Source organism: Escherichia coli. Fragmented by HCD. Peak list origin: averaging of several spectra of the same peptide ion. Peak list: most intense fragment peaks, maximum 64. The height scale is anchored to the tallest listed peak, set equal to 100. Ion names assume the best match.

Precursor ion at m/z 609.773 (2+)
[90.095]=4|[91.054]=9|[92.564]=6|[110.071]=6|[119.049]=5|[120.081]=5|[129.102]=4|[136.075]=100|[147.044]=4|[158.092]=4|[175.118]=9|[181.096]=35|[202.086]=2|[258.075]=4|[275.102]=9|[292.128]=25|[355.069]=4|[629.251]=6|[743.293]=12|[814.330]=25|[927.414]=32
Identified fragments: Y immonium (136.075); y8 (927.414); b2 (292.128); y7 (814.330); y6 (743.293); y1 (175.118); b2-NH3 (275.102); y5 (629.251); y1-NH3 (158.092)
ID: YQLANCYMGR
Match confidence: 99%
Molecular formula: C52H79N15O15S2 | Intensity explained: 71% | Cleavages seen: 5 of 9 | Residues whose order the peaks leave open: Y1-Q2, C6-G9